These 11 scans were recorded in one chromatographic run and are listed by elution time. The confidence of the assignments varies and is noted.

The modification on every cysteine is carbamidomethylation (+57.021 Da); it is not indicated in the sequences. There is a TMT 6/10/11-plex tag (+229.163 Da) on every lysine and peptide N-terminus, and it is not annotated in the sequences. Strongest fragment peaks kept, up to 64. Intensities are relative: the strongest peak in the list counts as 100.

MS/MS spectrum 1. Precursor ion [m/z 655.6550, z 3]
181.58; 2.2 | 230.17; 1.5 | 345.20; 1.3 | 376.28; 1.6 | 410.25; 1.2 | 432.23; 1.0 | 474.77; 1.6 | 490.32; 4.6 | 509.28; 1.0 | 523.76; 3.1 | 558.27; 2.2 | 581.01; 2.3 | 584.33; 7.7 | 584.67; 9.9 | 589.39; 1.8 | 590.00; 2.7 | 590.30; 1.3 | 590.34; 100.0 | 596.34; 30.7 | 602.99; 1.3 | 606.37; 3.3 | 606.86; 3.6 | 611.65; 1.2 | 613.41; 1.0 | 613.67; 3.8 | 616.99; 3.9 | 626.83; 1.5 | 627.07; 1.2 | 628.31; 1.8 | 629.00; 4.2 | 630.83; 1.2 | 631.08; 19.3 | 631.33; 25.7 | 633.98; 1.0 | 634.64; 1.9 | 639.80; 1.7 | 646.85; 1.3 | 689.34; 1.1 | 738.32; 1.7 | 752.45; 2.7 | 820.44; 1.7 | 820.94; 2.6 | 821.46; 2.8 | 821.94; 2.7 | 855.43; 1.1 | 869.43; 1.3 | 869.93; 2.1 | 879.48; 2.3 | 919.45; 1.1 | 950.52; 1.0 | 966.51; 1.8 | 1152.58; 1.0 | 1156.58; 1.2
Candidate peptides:
* RARS[Phospho]HES[Phospho]YVNK [90%]
Monoisotopic mass: 1963.9436 Da
Order taken from the database: R1-R3, S4-E6
Peaks accounted for:
y1 376.28
y2 490.32
y3 589.39
y4 752.45
y5 919.45
b3 613.41
b6^2 523.76
b9^2 738.32
y6-98 950.52
b5-98^2 410.25
b6-98^2 474.77
b7-98^2 558.27
b8-98^2 639.80
b9-98^2 689.34
intact tag 230.17

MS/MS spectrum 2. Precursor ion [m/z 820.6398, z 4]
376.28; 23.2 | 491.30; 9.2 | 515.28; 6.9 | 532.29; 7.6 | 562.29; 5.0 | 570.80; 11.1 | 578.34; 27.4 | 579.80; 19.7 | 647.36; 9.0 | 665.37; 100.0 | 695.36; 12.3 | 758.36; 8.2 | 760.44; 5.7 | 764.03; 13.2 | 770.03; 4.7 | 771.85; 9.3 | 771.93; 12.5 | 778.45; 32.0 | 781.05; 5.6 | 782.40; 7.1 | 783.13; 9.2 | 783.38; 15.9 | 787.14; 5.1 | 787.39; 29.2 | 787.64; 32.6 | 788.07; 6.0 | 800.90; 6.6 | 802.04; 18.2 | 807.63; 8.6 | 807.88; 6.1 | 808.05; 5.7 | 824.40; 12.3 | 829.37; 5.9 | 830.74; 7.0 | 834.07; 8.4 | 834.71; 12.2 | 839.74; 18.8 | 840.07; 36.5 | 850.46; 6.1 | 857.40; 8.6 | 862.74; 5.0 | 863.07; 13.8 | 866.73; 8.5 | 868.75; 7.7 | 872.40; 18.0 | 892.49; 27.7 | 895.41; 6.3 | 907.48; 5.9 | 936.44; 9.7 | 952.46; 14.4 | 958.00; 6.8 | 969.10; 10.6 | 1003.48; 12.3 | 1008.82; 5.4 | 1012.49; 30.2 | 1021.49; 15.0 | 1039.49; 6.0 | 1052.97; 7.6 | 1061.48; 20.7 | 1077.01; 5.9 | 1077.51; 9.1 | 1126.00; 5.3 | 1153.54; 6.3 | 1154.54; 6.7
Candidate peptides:
* TSNYEQSNNTNS[Phospho]KDEHNISSDK [98%]
Monoisotopic mass: 3278.5297 Da
Order taken from the database: T1-N3, N9-D14
Peaks accounted for:
y1 376.28
y2 491.30
y3 578.34
y4 665.37
y5 778.45
y6 892.49
y7^2 515.28
y8^2 579.80
b3 532.29
b4 695.36
b5 824.40
b6 952.46
b7 1039.49
b8 1153.54
b14^2 1061.48
b15^2 1126.00
b18^3 872.40
y4-18 647.36
y5-18 760.44
y8-18^2 570.80
y11-98^2 850.46
y12-98^2 907.48
y13-98^2 958.00
b14-98^2 1012.49
b14-17^2 1052.97
b15-98^2 1077.01
b15-98^2 13C 1077.51
b8 13C 1154.54

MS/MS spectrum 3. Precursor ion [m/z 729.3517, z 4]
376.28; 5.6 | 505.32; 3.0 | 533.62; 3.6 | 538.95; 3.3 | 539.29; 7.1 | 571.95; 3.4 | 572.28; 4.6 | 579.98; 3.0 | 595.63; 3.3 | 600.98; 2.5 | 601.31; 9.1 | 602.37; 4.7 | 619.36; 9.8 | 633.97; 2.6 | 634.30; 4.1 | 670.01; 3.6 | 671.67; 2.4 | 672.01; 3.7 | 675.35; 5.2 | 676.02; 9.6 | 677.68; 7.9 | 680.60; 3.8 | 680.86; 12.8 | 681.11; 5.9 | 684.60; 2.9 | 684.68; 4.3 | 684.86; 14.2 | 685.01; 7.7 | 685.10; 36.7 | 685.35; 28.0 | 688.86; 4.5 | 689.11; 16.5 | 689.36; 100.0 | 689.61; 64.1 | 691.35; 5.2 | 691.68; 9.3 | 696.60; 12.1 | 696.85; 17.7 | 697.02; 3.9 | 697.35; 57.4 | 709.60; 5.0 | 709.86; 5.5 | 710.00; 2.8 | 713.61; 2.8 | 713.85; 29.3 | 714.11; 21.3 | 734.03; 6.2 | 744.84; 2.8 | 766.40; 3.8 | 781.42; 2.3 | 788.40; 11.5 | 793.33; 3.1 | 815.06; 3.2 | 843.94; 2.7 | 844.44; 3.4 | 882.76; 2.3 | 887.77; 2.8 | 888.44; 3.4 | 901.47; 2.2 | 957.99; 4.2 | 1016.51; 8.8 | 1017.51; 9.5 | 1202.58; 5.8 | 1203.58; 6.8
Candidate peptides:
* ENVTDIDADKGS[Phospho]NNHM[Oxidation]NEK [90%]
Monoisotopic mass: 2913.3784 Da
Order taken from the database: E1-D5, I6-D7, A8-D9, K10-H15
Peaks accounted for:
y1 376.28
y2 505.32
y3 619.36
y4 766.40
b5 788.40
b7 1016.51
b9 1202.58
b7 13C 1017.51
b9 13C 1203.58

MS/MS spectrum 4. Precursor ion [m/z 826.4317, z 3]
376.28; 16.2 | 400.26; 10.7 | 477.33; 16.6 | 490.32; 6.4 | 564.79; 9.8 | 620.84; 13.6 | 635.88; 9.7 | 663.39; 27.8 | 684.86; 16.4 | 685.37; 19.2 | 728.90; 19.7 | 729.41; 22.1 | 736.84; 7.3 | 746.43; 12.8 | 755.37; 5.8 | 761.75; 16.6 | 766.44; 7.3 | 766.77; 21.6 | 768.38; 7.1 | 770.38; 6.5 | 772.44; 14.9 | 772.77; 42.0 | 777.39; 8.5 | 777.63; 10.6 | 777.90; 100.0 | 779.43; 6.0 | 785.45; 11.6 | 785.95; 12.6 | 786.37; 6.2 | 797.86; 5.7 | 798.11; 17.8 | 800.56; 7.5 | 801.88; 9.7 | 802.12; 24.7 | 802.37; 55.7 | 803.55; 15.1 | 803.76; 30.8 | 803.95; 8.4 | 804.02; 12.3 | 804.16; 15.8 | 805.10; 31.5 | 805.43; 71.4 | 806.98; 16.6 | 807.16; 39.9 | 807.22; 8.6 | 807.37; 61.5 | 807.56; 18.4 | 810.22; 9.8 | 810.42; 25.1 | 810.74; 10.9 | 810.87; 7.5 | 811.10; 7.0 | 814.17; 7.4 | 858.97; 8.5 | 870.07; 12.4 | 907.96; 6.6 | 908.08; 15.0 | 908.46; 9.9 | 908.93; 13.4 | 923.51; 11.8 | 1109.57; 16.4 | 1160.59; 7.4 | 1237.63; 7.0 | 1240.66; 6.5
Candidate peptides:
* KET[Phospho]TEIQGEIM[Oxidation]GETK [85%]
* KETT[Phospho]EIQGEIM[Oxidation]GETK [10%]
These differ only in where the modification sits.
Monoisotopic mass: 2476.2741 Da
Order taken from the database: K1-I6, G8-E9, G12-E13
Peaks accounted for (top candidate):
y1 376.28
y2 477.33
y4 663.39
y5 810.42
y6 923.51
y8 1109.57
y9 1237.63
b6 1240.66
b6^2 620.84
b7^2 684.86
b9^2 777.90
b11^2 907.96
y5-64 746.43
b3-98^2 400.26
b7-98^2 635.88
b9-98^2 728.90
b10-98^2 785.45
b11-98^2 858.97
p-64^3 805.10
b7^2 13C 685.37
b9-98^2 13C 729.41
b10-98^2 13C 785.95
p-64^3 13C 805.43
b11^2 13C 908.46

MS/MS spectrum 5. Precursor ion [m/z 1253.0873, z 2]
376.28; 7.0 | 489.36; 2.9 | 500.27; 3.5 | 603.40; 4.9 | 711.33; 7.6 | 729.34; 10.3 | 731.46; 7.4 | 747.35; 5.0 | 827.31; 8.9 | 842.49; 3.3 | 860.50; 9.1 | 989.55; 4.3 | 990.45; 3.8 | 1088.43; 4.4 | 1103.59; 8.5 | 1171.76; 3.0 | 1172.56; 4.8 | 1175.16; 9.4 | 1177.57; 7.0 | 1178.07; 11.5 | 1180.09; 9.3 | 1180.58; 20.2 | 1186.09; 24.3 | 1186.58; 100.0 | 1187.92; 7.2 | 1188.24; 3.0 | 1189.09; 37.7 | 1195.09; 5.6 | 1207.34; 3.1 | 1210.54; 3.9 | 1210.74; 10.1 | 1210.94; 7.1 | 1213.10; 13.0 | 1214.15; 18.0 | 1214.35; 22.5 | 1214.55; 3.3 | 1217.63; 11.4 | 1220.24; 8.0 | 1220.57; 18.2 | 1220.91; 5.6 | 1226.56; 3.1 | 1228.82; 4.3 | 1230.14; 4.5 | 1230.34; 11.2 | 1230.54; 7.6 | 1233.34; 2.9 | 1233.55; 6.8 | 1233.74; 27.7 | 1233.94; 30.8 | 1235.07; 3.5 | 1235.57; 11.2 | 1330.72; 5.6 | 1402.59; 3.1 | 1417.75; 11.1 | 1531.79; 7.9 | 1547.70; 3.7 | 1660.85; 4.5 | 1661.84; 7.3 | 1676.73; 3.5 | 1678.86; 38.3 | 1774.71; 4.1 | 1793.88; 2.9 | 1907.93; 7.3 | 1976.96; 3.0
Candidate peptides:
* NSS[Phospho]NDFNSLNNEEQNIK [65%]
* NS[Phospho]SNDFNSLNNEEQNIK [30%]
These differ only in where the modification sits.
Peaks accounted for (top candidate):
y1 376.28
y2 489.36
y3 603.40
y4 731.46
y5 860.50
y6 989.55
y7 1103.59
y8 1217.63
y9 1330.72
y10 1417.75
y11 1531.79
y12 1678.86
y13 1793.88
y14 1907.93
b5 827.31
b7 1088.43
b10 1402.59
b13 1774.71
y5-18 842.49
y12-18 1660.85
y12-17 1661.84
y15-98 1976.96
b3-98 500.27
b5-98 729.34
b7-98 990.45
b12-98 1547.70
b13-98 1676.73

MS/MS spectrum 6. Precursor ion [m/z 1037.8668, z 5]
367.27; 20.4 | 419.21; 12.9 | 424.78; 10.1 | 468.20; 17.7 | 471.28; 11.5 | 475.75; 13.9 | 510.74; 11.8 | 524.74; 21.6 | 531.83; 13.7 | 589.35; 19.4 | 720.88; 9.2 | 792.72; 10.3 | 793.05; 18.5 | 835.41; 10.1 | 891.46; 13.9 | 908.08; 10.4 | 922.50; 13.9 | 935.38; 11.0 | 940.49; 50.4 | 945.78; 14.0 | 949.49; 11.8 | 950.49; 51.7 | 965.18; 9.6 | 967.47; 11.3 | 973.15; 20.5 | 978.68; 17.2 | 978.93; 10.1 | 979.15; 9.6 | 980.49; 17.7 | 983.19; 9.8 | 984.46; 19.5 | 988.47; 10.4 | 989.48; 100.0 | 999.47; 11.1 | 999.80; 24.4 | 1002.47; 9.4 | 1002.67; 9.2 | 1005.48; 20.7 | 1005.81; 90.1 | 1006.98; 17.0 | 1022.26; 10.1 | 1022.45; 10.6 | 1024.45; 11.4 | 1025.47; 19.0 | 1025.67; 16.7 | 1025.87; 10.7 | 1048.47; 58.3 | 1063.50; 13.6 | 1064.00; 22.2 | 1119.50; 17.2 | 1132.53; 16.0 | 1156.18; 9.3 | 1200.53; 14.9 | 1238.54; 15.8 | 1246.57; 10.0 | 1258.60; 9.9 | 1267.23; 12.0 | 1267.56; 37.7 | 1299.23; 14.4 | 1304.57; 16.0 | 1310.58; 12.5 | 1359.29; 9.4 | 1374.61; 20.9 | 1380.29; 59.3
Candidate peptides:
* SAT[Phospho]HDNIPIQSNDQENYDIDDDIHDNDINDM[Oxidation]DDVDDKK [70%]
* S[Phospho]ATHDNIPIQSNDQENYDIDDDIHDNDINDM[Oxidation]DDVDDKK [20%]
These differ only in where the modification sits.
Peaks accounted for (top candidate):
y2^2 367.27
y3^2 424.78
y5^2 531.83
y6^2 589.35
y11^2 891.46
y14^2 1063.50
y16^3 792.72
y28^3 1267.23
b6 935.38
b6^2 468.20
b7 1048.47
b7^2 524.74
b9 1258.60
b3-98 471.28
b6-98^2 419.21
b7-98 950.49
b7-98^2 475.75
b16-98^2 988.47
y16^3 13C 793.05
y14^2 13C 1064.00
y28^3 13C 1267.56

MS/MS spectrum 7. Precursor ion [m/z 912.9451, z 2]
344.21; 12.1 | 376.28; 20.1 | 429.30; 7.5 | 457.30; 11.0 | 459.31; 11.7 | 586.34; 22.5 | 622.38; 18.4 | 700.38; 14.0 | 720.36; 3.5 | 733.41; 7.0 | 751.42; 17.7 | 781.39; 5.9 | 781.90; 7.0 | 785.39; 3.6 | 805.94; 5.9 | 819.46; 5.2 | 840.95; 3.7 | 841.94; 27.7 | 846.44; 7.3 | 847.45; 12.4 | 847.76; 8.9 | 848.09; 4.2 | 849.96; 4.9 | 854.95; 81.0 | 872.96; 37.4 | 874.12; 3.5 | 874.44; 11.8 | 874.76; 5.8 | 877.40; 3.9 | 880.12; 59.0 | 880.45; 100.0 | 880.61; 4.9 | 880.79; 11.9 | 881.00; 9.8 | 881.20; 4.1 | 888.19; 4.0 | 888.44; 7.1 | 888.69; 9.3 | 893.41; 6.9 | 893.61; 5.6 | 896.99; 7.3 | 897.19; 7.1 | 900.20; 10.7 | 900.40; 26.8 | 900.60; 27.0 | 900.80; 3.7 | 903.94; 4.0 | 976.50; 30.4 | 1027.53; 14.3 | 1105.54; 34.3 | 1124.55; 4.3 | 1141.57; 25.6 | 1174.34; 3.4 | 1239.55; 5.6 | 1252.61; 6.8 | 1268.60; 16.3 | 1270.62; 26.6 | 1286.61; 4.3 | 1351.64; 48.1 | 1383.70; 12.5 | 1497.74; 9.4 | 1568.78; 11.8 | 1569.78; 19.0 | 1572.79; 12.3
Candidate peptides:
* NIENFEEYT[Phospho]K [99%]
Monoisotopic mass: 1823.8748 Da
Order taken from the database: none
Peaks accounted for:
y1 376.28
y3 720.36
y7 1239.55
b1 344.21
b2 457.30
b3 586.34
b4 700.38
b5 847.45
b6 976.50
b7 1105.54
b8 1268.60
y2-98 459.31
y3-98 622.38
y4-98 751.42
y6-98 1027.53
y7-98 1141.57
y8-98 1270.62
y9-98 1383.70
b9-98 1351.64
a2 429.30
a5 819.46
p-18^2 903.94

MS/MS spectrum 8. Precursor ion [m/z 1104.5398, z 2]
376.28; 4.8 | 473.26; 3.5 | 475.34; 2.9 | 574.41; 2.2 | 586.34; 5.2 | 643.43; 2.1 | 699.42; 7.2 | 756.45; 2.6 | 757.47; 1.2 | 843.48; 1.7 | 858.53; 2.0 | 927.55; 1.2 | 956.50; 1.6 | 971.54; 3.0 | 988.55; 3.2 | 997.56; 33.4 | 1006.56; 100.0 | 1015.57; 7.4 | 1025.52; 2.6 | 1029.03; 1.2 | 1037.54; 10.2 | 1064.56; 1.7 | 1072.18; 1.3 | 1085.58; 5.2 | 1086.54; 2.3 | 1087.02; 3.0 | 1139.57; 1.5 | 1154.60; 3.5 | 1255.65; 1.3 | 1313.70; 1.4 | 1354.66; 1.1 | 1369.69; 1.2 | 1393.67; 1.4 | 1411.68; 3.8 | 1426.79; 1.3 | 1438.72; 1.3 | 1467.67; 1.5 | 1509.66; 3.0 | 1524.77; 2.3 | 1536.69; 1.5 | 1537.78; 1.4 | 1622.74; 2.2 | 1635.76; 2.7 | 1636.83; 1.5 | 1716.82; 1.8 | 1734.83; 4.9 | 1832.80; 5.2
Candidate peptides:
* NEILGSQNS[Phospho]TNS[Phospho]VVK [99%]
Monoisotopic mass: 2207.0642 Da
Order taken from the database: N1-E2, T10-N11
Peaks accounted for:
y1 376.28
y2 475.34
y3 574.41
y6 956.50
y11 1509.66
y12 1622.74
b2 473.26
b3 586.34
b4 699.42
b5 756.45
b6 843.48
b7 971.54
b8 1085.58
b11 1467.67
b14 1832.80
y4-98 643.43
y5-98 757.47
y6-98 858.53
y7-98 1025.52
y8-98 1139.57
y10-98 1354.66
y11-98 1411.68
y12-98 1524.77
b9-98 1154.60
b10-98 1255.65
b11-98 1369.69
b12-98 1536.69
b13-98 1635.76
b14-98 1734.83

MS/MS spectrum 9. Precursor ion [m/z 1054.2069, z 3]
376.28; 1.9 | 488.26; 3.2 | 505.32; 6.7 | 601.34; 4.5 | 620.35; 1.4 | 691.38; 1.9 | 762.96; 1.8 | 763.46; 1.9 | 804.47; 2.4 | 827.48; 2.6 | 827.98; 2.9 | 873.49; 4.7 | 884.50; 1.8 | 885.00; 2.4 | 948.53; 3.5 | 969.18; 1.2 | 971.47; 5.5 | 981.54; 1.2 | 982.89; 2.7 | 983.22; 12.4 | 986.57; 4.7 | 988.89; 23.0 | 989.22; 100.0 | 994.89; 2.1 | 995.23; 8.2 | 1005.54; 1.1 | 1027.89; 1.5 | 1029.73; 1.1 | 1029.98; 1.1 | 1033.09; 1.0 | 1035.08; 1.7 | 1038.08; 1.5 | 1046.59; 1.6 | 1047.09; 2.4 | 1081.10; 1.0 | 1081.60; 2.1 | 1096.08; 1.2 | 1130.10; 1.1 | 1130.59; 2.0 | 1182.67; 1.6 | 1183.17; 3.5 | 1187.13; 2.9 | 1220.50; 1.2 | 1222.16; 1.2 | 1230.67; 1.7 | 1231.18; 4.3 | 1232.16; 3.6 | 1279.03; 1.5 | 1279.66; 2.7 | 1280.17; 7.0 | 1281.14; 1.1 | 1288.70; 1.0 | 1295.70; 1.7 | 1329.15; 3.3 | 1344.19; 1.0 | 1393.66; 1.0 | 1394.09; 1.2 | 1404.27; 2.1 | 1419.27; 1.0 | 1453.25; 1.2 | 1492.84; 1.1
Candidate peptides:
* EEIPINELKENQT[Phospho]IS[Phospho]LADEK [99%]
Monoisotopic mass: 3159.5962 Da
Order taken from the database: E1-E2, P4-K9, T13-I14
Peaks accounted for:
y1 376.28
y2 505.32
y3 620.35
y4 691.38
y5 804.47
y6 971.47
b2 488.26
b3 601.34
b9^2 762.96
b10^2 827.48
b11^2 884.50
b12^2 948.53
y6-98 873.49
y7-98 986.57
b14-98^2 1046.59
b15-98^2 1130.10
b17-98^2 1222.16
b18-98^2 1279.66
b19-98^2 1344.19
b9^2 13C 763.46
b10^2 13C 827.98
b11^2 13C 885.00
b14-98^2 13C 1047.09
b15-98^2 13C 1130.59
b18-98^2 13C 1280.17

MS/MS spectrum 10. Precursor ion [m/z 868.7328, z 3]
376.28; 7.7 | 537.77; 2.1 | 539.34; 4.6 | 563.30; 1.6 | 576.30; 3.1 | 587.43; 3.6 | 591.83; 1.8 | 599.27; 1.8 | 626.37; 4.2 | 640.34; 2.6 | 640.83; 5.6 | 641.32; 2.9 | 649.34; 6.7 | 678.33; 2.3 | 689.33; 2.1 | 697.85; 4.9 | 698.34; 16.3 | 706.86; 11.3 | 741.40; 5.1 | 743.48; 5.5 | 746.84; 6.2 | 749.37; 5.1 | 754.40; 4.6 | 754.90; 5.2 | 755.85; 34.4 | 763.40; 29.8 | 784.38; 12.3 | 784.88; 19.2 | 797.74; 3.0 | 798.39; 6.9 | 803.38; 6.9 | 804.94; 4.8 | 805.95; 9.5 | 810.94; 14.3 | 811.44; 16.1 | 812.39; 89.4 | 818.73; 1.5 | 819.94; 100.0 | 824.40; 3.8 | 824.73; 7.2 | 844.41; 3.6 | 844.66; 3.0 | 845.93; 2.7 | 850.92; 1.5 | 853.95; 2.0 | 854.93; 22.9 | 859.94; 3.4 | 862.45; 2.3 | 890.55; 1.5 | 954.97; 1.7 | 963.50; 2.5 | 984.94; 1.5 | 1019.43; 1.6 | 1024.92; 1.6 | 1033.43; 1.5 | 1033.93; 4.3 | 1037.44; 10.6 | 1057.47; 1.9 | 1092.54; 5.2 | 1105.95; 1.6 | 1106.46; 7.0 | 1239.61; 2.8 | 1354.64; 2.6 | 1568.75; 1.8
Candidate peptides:
* AFDDAITEFDNVS[Phospho]EDSYK [90%]
Monoisotopic mass: 2603.1722 Da
Order taken from the database: A1-D3, N11-V12, S13-E14
Peaks accounted for:
y1 376.28
y2 539.34
y3 626.37
y4 741.40
y6 1037.44
b3 563.30
b4 678.33
b5 749.37
b6 862.45
b7 963.50
b8 1092.54
b9 1239.61
b10 1354.64
y6-18 1019.43

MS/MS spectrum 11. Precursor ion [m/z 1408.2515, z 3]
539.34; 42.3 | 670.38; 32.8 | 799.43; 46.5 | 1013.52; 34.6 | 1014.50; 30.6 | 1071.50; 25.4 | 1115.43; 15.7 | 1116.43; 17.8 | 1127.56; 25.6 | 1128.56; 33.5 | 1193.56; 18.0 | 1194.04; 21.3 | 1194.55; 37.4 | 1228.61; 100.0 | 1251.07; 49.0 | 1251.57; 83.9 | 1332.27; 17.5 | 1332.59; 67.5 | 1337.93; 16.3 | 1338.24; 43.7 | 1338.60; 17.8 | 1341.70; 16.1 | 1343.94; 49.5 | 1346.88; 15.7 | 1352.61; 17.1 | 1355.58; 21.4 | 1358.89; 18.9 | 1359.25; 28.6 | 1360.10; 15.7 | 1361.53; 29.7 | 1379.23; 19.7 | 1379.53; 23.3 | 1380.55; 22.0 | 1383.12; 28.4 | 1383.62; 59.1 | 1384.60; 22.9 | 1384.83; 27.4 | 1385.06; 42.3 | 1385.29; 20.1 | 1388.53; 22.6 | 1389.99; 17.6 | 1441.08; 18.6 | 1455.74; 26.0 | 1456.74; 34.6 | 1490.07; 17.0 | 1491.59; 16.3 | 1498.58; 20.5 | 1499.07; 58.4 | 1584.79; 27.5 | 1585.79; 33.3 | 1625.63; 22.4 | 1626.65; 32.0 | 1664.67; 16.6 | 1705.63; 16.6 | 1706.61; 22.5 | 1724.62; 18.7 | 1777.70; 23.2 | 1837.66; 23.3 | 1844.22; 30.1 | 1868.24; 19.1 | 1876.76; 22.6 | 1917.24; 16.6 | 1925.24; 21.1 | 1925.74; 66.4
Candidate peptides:
* QICS[Phospho]DSDT[Phospho]YTYNNMNNNDVENITNDVEMYK [30%]
* QICS[Phospho]DSDTYT[Phospho]YNNMNNNDVENITNDVEMYK [15%]
* QICSDS[Phospho]DT[Phospho]YTYNNMNNNDVENITNDVEMYK [15%]
* QICS[Phospho]DS[Phospho]DTYTYNNMNNNDVENITNDVEMYK [10%]
* another sequence or form [30%]
These differ only in where the modification sits.
Peaks accounted for (top candidate):
y2 539.34
y3 670.38
y4 799.43
y6 1013.52
y7 1127.56
y8 1228.61
y9 1341.70
y10 1455.74
y11 1584.79
y18^2 1193.56
b7 1115.43
b12 1837.66
b9-98 1361.53
b11-98 1625.63
b11-18 1705.63
b7 13C 1116.43
y7 13C 1128.56
y10 13C 1456.74
y11 13C 1585.79
b11-98 13C 1626.65

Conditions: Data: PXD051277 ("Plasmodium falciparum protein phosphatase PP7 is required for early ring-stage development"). Organism of origin: Plasmodium falciparum 3D7. Saponin-lysed schizont pellets, urea lysis, LysC/trypsin digestion, TMT10plex labelling and pooling, SMOAC (TiO2 then Fe-NTA) phosphopeptide enrichment, basic reversed-phase fractionation; Orbitrap Eclipse with HCD MS2 or SPS-MS3 acquisition. Cleaved with trypsin. Acquisition details: instrument Orbitrap Eclipse, fragmentation CID.